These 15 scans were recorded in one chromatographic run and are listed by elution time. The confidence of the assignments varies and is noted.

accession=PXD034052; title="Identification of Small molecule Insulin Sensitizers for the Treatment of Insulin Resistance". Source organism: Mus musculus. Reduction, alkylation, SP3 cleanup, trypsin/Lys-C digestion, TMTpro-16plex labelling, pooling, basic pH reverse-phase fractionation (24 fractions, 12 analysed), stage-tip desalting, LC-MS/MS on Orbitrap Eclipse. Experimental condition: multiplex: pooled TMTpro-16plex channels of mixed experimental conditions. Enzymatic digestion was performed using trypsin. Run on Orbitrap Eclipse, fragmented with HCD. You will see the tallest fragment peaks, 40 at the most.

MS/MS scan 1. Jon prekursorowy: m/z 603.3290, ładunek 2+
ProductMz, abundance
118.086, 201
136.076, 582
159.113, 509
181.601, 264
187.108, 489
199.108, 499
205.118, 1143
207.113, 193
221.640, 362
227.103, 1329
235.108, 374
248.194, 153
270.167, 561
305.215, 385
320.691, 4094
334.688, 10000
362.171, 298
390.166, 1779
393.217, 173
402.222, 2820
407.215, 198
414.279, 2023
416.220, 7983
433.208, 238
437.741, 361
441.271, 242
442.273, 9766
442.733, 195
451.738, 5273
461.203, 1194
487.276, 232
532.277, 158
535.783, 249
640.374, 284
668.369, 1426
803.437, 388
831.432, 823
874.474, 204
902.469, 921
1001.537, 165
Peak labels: y1 +V = 118.086, y2 +S = 205.118, b1 +(+304.21)-H = 442.273, b3 +PE = 668.369, b4 +Y = 831.432, b4++ = 416.220, b5 +A = 902.469, b5++ = 451.738, b6 +V = 1001.537, y2-H2O = 187.108, b4-H2O++ = 407.215, b5-H2O++ = 442.733, b7-H2O++ = 535.783, a1 = 414.279, a3 = 640.374, a4 = 803.437, a5 = 874.474, internal PE-CO = 199.108, internal YA-CO = 207.113, internal PE = 227.103, internal YA = 235.108, internal PEY = 390.166, internal PEYA = 461.203, imm(Y) = 136.076, intact tag = 305.215
Likeliest peptide: (+304.21)-HPEYAVSV 99%
Modified residues: a TMTpro tag on the N-terminus
Explained intensity: 65%
Backbone bonds with an ion: 6 of 7

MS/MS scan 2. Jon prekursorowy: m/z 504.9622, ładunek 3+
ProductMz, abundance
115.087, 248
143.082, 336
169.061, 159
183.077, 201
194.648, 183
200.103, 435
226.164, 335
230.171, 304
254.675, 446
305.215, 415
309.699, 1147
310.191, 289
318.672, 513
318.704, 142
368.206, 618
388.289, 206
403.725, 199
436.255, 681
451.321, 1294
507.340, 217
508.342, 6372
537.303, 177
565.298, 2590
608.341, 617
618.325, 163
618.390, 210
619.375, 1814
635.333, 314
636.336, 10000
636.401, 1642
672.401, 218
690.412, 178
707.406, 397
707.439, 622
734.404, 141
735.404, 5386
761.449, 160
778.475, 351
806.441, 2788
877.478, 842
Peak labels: y1 +K(+304.21) = 451.321, y1++ = 226.164, y2 +G = 508.342, y2++ = 254.675, y3 +Q = 636.401, y3++ = 318.704, y4 +A = 707.439, y5 +A = 778.475, b1 +(+304.21)-M = 436.255, b2 +E = 565.298, b3 +A = 636.336, b4 +V = 735.404, b5 +A = 806.441, b6 +A = 877.478, y3-H2O = 618.390, y3-NH3 = 619.375, y3-NH3++ = 310.191, y4-NH3 = 690.412, y5-NH3 = 761.449, b3-H2O = 618.325, a2 = 537.303, a3 = 608.341, a4 = 707.406, internal AA-CO = 115.087, internal AA = 143.082, internal AQ = 200.103, intact tag = 305.215
Likeliest peptide: (+304.21)-MEAVAAQGK(+304.21) 99%
Modified residues: a TMTpro tag on the N-terminus and a TMTpro tag on K9
Explained intensity: 90%
Backbone bonds with an ion: 8 of 8

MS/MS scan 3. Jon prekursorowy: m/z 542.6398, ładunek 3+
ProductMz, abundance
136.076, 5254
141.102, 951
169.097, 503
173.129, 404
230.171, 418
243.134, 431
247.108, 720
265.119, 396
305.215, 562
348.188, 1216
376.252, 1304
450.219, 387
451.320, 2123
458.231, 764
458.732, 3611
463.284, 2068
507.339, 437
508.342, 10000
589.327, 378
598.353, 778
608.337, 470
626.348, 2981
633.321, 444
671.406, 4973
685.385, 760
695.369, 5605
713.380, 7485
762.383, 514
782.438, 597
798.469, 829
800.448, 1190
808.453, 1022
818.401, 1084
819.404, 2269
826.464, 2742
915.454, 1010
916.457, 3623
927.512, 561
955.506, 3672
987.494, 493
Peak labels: y1 +K(+304.21) = 451.320, y2 +G = 508.342, y3 +Y = 671.406, y4 +E = 800.448, b1 +(+304.21)-A = 376.252, b2 +S = 463.284, b3 +Y = 626.348, b4 +S = 713.380, b5 +L = 826.464, b6 +E = 955.506, y4-H2O = 782.438, b3-H2O = 608.337, b4-H2O = 695.369, b5-H2O = 808.453, a3 = 598.353, a4 = 685.385, a5 = 798.469, a6 = 927.512, internal LE = 243.134, imm(Y) = 136.076, intact tag = 305.215
Likeliest peptide: (+304.21)-ASYSLEYGK(+304.21) 99%
Modified residues: a TMTpro tag on the N-terminus and a TMTpro tag on K9
Explained intensity: 74%
Backbone bonds with an ion: 8 of 8

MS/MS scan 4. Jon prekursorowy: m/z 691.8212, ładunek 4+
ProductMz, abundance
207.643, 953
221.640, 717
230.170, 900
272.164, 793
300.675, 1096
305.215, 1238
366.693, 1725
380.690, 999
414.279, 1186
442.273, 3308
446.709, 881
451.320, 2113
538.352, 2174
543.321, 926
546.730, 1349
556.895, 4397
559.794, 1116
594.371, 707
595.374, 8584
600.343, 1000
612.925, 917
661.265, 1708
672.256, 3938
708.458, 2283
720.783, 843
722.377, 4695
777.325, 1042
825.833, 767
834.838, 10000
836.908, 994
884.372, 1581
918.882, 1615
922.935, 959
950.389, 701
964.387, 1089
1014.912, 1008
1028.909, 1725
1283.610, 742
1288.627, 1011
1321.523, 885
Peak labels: nothing assigned
Likeliest peptide: unassigned

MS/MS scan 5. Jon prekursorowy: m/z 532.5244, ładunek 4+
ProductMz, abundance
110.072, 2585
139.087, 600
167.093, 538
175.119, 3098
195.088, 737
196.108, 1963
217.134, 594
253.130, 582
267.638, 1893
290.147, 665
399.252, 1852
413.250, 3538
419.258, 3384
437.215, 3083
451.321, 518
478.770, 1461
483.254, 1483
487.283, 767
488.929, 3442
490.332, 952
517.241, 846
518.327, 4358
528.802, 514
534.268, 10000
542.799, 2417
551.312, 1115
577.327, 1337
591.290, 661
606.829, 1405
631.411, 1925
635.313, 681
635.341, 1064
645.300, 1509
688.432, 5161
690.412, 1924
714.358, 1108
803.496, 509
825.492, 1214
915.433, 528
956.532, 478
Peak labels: y1 +R = 175.119, y2 +D = 290.147, y3 +F = 437.215, y4 +P = 534.268, y4++ = 267.638, y5 +T = 635.313, y9 = 915.433, b1 +(+304.21)-N = 419.258, b2 +V = 518.327, b3 +L = 631.411, b4 +G = 688.432, b5 +H = 825.492, b5++ = 413.250, b6 +M = 956.532, b6++ = 478.770, b7++ +Q = 542.799, b8++ +Q = 606.829, b9++ +G = 635.341, y4-NH3 = 517.241, y6-H2O = 714.358, a2 = 490.332, internal GH-CO = 167.093, internal GH = 195.088, imm(H) = 110.072
Likeliest peptide: (+304.21)-NVLGHMQQGGS(-18.01)PTPFDR 55% or (+304.21)-NVLGHMQQGGSPT(-18.01)PFDR 30% or other 15%
The doubt is over which residue is modified.

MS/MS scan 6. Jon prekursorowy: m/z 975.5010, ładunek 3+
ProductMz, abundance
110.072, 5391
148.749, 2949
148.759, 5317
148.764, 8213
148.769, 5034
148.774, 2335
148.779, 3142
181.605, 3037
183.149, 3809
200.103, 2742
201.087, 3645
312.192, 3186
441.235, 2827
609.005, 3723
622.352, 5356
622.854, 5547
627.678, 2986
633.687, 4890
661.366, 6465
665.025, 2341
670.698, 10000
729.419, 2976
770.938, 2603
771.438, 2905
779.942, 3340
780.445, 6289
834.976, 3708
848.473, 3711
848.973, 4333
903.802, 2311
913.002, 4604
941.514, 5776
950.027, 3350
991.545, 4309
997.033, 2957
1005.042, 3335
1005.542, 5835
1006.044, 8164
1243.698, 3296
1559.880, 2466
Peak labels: b8 = 1243.698, b8++ = 622.352, b10++ +LT = 729.419, b11++ +T = 779.942, b12++ +H = 848.473, b15++ +QGQ = 1005.042, y2-H2O = 200.103, y2-NH3 = 201.087, b11-H2O++ = 770.938, internal PIT = 312.192, internal PITE = 441.235, imm(H) = 110.072, b8++ isotope = 622.854, b11-H2O++ isotope = 771.438, b11++ isotope = 780.445, b12++ isotope = 848.973, b15++ isotope = 1005.542, b15++ 2nd isotope = 1006.044
Likeliest peptide: (+304.21)-VTRPQELDLTTHQGQPITEEEQA 60% or other 40%

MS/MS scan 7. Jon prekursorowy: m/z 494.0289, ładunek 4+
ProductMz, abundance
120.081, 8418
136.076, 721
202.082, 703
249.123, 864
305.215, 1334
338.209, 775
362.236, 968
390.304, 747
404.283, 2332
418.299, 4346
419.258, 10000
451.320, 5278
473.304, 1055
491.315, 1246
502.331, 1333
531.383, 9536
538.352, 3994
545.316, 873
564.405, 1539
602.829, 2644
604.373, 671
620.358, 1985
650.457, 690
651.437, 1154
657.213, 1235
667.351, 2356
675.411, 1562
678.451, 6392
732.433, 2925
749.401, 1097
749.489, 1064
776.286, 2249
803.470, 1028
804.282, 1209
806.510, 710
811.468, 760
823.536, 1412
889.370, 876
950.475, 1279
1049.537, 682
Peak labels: y1 +K(+304.21) = 451.320, y2 +S = 538.352, y3 +L = 651.437, y4 +C(+57.02) = 811.468, b1 +(+304.21)-V = 404.283, b2 +S = 491.315, b3 +E = 620.358, b4 +E = 749.401, b6 +SN = 950.475, b7 +V = 1049.537, b2-H2O = 473.304, intact tag = 305.215
Likeliest peptide: (+304.21)-VSEESNVLC(+57.02)LSK(+304.21) 99%
Modified residues: a TMTpro tag on the N-terminus, carbamidomethylation on C9 and a TMTpro tag on K12
Explained intensity: 25%
Backbone bonds with an ion: 10 of 11

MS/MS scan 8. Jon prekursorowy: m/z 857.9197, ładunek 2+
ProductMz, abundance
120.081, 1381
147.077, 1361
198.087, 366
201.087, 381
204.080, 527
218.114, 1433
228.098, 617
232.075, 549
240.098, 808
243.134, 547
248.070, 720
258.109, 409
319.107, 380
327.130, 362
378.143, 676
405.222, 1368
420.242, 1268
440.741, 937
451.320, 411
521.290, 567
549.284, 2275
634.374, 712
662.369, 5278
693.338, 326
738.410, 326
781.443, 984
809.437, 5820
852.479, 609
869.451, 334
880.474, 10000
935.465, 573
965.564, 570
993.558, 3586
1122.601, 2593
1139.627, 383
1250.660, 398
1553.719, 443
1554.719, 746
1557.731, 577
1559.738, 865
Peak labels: y1 +Q = 147.077, y2 +A = 218.114, y3 +C(+57.02) = 378.143, b1 +(+304.21)-D = 420.242, b2 +E = 549.284, b3 +L = 662.369, b4 +F = 809.437, b5 +A = 880.474, b6 +L = 993.558, b7 +E = 1122.601, b8 +Q = 1250.660, y2-NH3 = 201.087, a2 = 521.290, a3 = 634.374, a4 = 781.443, a5 = 852.479, a6 = 965.564, internal C(+57.02)A-CO = 204.080, internal C(+57.02)A = 232.075, internal EQ-H2O = 240.098, internal EL = 243.134, internal SC(+57.02) = 248.070, internal EQ = 258.109, internal SC(+57.02)A = 319.107, imm(F) = 120.081
Likeliest peptide: (+304.21)-DELFALEQSC(+57.02)AQ 99%
Modified residues: a TMTpro tag on the N-terminus and carbamidomethylation on C10
Explained intensity: 84%
Backbone bonds with an ion: 11 of 11

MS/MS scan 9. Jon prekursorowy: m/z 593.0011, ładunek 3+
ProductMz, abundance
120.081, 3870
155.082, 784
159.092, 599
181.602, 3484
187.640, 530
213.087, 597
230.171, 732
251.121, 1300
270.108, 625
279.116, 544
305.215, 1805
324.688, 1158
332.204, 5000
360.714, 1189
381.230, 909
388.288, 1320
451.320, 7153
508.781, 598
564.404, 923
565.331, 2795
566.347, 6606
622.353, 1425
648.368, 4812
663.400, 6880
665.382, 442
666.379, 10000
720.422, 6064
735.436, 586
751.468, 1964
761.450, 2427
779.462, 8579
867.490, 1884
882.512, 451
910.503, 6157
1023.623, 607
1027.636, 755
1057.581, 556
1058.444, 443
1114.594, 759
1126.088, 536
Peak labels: y1 +K(+304.21) = 451.320, y2 +D = 566.347, y3 +P = 663.400, y3++ = 332.204, y4 +G = 720.422, y4++ = 360.714, y5 +F = 867.490, b2 +(+304.21)-PY = 565.331, b3 +T = 666.379, b4 +I = 779.462, b5 +M = 910.503, b6 +F = 1057.581, b7 +G = 1114.594, b3-H2O = 648.368, b4-H2O = 761.450, a4 = 751.468, a5 = 882.512, internal GP = 155.082, internal PD = 213.087, internal MF-CO = 251.121, internal GPD = 270.108, internal MF = 279.116, imm(F) = 120.081, intact tag = 305.215
Likeliest peptide: (+304.21)-PYTIMFGPDK(+304.21) 99%
Modified residues: a TMTpro tag on the N-terminus and a TMTpro tag on K10
Explained intensity: 85%
Backbone bonds with an ion: 8 of 9

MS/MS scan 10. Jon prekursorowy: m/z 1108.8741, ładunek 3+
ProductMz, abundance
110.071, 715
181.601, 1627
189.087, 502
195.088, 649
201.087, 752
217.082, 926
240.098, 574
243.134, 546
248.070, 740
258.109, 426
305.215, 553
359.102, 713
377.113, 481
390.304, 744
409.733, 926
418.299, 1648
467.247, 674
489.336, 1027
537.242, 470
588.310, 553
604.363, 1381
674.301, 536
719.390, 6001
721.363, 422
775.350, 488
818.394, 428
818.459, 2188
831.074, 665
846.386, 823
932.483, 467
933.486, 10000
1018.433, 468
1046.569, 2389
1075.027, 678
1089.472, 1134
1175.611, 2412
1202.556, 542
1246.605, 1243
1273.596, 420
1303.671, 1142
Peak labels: b1 +(+304.21)-L = 418.299, b2 +A = 489.336, b3 +D = 604.363, b4 +D = 719.390, b5 +V = 818.459, b6 +D = 933.486, b7 +L = 1046.569, b8 +E = 1175.611, b9 +Q = 1303.671, b17++ = 1075.027, y2-H2O = 201.087, a1 = 390.304, internal SE-CO = 189.087, internal HG = 195.088, internal SE = 217.082, internal EQ-H2O = 240.098, internal LE = 243.134, internal C(+57.02)S = 248.070, internal EQ = 258.109, internal C(+57.02)SE-H2O = 359.102, internal C(+57.02)SE = 377.113, imm(H) = 110.071, intact tag = 305.215
Likeliest peptide: (+304.21)-LADDVDLEQVANETHGHVGADLAALC(+57.02)SEA 90%
Modified residues: a TMTpro tag on the N-terminus and carbamidomethylation on C26
Explained intensity: 76%
Backbone bonds with an ion: 10 of 28

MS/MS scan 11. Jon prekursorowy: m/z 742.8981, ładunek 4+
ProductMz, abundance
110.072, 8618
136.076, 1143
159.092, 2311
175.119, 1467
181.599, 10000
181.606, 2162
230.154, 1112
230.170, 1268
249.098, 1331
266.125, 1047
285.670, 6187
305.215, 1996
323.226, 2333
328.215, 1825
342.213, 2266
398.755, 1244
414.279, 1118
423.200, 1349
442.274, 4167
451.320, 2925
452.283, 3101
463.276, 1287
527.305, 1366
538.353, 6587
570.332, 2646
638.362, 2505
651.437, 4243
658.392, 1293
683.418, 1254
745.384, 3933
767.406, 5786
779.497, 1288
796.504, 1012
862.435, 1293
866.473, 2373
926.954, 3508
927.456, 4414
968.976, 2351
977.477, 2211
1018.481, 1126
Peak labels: y1 +K(+304.21) = 451.320, y2 +S = 538.353, y3 +L = 651.437, y4 +Q = 779.497, b1 +(+304.21)-H = 442.274, b2 +Q = 570.332, b2++ = 285.670, b3 +I = 683.418, b3++ = 342.213, b4 +L = 796.504, b4++ = 398.755, b5++ +E = 463.276, b6++ +Q = 527.305, b10++ = 745.384, b12++ +YA = 862.435, b13++ +E = 926.954, b14++ +T = 977.477, a1 = 414.279, internal HQ = 266.125, imm(H) = 110.072, imm(Y) = 136.076, intact tag = 305.215, b13++ isotope = 927.456
Likeliest peptide: (+304.21)-HQILEQAVEDYAETVHQLSK(+304.21) with a sodium ion in place of a proton (+21.982 Da); the site is not settled 90%

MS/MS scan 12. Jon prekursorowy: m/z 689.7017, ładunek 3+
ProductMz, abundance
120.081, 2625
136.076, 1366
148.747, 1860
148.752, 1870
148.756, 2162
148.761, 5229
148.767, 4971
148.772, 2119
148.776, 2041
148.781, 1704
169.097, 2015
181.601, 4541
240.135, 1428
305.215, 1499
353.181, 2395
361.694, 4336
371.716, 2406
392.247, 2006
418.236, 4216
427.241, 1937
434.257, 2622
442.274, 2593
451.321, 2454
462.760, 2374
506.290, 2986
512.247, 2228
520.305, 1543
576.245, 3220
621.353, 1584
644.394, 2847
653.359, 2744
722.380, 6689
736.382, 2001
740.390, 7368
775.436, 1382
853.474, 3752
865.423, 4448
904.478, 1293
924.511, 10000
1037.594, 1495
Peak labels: y6 = 576.245, b1 +(+304.21)-S = 392.247, b2 +N = 506.290, b3 +F = 653.359, b4 +S = 740.390, b5 +L = 853.474, b6 +A = 924.511, b7 +I = 1037.594, y6-CH4SO = 512.247, b4-H2O = 722.380, internal APA = 240.135, imm(F) = 120.081, intact tag = 305.215
Likeliest peptide: (+304.21)-SNFSLAILNVGAPAAGM(+15.99)N 85% or other 15%
Modified residues: a TMTpro tag on the N-terminus and oxidation on M17
Explained intensity: 41%
Backbone bonds with an ion: 8 of 17

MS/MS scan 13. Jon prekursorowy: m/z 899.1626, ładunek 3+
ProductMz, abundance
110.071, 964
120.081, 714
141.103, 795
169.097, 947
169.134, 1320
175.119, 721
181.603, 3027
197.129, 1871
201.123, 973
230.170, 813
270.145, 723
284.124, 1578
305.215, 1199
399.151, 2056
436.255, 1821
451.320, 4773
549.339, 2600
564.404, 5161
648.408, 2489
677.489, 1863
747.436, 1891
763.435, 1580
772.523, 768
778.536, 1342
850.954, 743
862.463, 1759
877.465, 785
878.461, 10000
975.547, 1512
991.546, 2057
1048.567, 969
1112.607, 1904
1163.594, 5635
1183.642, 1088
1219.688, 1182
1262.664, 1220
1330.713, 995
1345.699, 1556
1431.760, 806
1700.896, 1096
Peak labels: y1 +K(+304.21) = 451.320, y2 +L = 564.404, y3 +I = 677.489, y4 +T = 778.536, y9 = 1219.688, b1 +(+304.21)-M = 436.255, b2 +L = 549.339, b3 +V = 648.408, b4 +D = 763.435, b5 +D = 878.461, b6 +I = 991.546, b7 +G = 1048.567, b8 +D = 1163.594, b9 +V = 1262.664, b10-H2O = 1345.699, internal VT = 201.123, intact tag = 305.215
Likeliest peptide: (+304.21)-MLVDDIGDVTITN(-17.03)DGATILK(+304.21) 70% or other 30%

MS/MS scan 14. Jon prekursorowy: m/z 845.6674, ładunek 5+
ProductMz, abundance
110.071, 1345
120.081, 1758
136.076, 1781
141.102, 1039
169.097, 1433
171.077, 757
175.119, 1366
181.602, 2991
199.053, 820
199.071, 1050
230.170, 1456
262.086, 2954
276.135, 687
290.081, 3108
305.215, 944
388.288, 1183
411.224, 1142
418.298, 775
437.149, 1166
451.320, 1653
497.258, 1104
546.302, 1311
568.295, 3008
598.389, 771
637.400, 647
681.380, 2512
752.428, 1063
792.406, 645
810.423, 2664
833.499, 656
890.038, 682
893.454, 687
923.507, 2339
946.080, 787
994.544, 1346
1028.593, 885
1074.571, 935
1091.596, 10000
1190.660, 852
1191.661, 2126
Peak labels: y1 +R = 175.119, y4 +NAH = 497.258, y5 +A = 568.295, y6 +I = 681.380, y7 +E = 810.423, y8 +L = 923.507, y9 +A = 994.544, y10 +P = 1091.596, y10++ = 546.302, y11 +V = 1190.660, b2 +C(+57.02)E = 290.081, b3 +F = 437.149, y5-NH3++ = 276.135, y7-H2O = 792.406, y10-NH3 = 1074.571, a2 = 262.086, internal PA-CO = 141.102, internal PA = 169.097, internal PALE = 411.224, imm(H) = 110.071, imm(F) = 120.081, imm(Y) = 136.076, intact tag = 305.215
Likeliest peptide: C(+57.02)EFQDAYVLLSEK(+304.21)K(+304.21)ISSVQSIVPALEIANAHR 90%
Modified residues: carbamidomethylation on C1, a TMTpro tag on K13 and a TMTpro tag on K14
Explained intensity: 71%
Backbone bonds with an ion: 11 of 31

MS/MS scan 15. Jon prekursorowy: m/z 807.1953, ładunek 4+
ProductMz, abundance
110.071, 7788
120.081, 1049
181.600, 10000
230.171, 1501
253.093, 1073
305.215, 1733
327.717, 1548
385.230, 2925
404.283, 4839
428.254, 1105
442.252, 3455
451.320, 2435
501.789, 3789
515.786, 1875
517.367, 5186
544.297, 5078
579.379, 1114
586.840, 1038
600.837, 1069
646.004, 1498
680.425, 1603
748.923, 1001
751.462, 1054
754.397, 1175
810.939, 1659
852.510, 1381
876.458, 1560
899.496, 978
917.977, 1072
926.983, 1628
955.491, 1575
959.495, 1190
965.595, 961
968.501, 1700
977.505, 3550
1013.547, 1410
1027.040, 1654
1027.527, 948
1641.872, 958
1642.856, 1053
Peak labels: y1 +K(+304.21) = 451.320, y2 +Q = 579.379, y3 +T = 680.425, y4 +A = 751.462, y5 +T = 852.510, y6 +I = 965.595, y16++ = 1013.547, b1 +(+304.21)-V = 404.283, b2 +I = 517.367, b3++ +H = 327.717, b4++ +D = 385.230, b5++ +N = 442.252, b6++ +F = 515.786, b7++ +G = 544.297, b8++ +I = 600.837, b11++ +VE(+21.98)G = 754.397, b12++ +L = 810.939, b13++ +M = 876.458, b14++ +T = 926.983, b15++ +T = 977.505, b16++ +V = 1027.040, b14-H2O++ = 917.977, b15-H2O++ = 968.501, internal HD = 253.093, imm(H) = 110.071, imm(F) = 120.081, intact tag = 305.215
Likeliest peptide: (+304.21)-VIHDNFGIVEGLMTTVHAITATQK(+304.21) with a sodium ion in place of a proton (+21.982 Da) (unlocalised) 90%